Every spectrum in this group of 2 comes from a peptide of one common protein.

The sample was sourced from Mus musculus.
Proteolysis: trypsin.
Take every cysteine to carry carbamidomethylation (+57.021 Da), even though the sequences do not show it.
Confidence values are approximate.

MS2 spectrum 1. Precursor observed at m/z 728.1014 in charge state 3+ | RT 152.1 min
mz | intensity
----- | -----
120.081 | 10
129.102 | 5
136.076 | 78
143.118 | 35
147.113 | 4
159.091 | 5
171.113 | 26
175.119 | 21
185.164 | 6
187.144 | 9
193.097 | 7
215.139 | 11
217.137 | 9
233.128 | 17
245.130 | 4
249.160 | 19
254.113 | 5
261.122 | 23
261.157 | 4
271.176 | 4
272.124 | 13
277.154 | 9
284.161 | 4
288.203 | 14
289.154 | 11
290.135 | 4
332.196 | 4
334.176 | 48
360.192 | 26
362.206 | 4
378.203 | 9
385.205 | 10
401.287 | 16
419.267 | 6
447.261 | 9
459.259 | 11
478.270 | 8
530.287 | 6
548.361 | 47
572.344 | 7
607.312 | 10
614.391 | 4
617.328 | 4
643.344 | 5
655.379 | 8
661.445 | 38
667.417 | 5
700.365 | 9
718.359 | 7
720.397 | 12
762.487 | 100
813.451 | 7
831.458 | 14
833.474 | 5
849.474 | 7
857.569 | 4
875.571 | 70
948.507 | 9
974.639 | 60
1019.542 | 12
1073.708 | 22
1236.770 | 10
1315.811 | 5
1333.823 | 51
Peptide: AVYITSTLPYVVLTIFLIR, very high, 99%
Ion assignments: imm F at 120.081 | imm Y at 136.076 | a2 at 143.118 | b2 at 171.113 | y1 at 175.119 | int IT-28 at 187.144 | int IT at 215.139 | int PY-28 at 233.128 | int YI-28 at 249.160 | int PY at 261.122 | int IF at 261.157 | y2-17 at 271.176 | int TST-18 at 272.124 | int YI at 277.154 | y2 at 288.203 | int TST at 290.135 | b3 at 334.176 | int PYV at 360.192 | int YVV at 362.206 | int YIT at 378.203 | y3 at 401.287 | a4 at 419.267 | b4 at 447.261 | int PYVV at 459.259 | int PYVVL at 572.344 | b6-18 at 617.328 | y5 at 661.445 | y11(2+) at 667.417 | y6 at 762.487 | b8-18 at 831.458 | b8 at 849.474 | y7-18 at 857.569 | y7 at 875.571 | y8 at 974.639 | y9 at 1073.708 | y10 at 1236.770 | y11-18 at 1315.811 | y11 at 1333.823
Probably mixed in: GYTNWAIGLSVADLIESMLK/3 at m/z 727.71, with y1 at 147.113 | y4 at 478.270 | y5 at 607.312 | y6 at 720.397 | y7 at 833.474 | y8 at 948.507 | y9 at 1019.542

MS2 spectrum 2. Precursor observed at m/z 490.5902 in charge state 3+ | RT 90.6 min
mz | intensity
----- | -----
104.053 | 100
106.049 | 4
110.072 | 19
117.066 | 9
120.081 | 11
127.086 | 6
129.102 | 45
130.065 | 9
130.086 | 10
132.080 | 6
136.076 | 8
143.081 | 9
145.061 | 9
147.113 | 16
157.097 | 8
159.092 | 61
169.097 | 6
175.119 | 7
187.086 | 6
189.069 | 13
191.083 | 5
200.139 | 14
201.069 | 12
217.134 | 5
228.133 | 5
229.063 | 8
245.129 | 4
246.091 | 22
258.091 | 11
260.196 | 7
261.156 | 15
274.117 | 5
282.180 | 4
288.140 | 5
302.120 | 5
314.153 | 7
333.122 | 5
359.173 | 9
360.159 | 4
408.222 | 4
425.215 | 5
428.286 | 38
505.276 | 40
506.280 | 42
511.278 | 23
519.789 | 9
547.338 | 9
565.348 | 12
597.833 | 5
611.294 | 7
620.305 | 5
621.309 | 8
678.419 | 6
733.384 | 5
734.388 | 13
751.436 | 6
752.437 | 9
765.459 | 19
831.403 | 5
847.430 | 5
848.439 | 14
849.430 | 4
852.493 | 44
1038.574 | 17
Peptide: GSMGVWSSIHPALK, very high, 99%
Ion assignments: imm M at 104.053 | imm H at 110.072 | a2 at 117.066 | y1-18 at 129.102 | y1-17 at 130.086 | b2 at 145.061 | y1 at 147.113 | int GV at 157.097 | imm W at 159.092 | int PA at 169.097 | int MG at 189.069 | b3-18 at 258.091 | y2 at 260.196 | int WS at 274.117 | int PAL at 282.180 | int MGV at 288.140 | b4 at 333.122 | int SSIH at 425.215 | y4 at 428.286 | y9-17(2+) at 511.278 | y9(2+) at 519.789 | y5 at 565.348 | y11(2+) at 597.833 | y7 at 765.459 | y8 at 852.493 | y9 at 1038.574
Probably mixed in: MNLDPFNK/2 at m/z 489.74, with b2 at 246.091 | y2 at 261.156 | b3 at 359.173 | y3 at 408.222 | y4 at 505.276 | y5 at 620.305 | y6 at 733.384 | y7 at 847.430

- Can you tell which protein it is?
  Sodium-dependent neutral amino acid transporter B(0)AT1 (Slc6a19, Q9D687).

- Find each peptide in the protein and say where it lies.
  GSMGVWSSIHPALK (99-112), AVYITSTLPYVVLTIFLIR (222-240).

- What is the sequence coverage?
  A total of 33 of 634 residues (5%).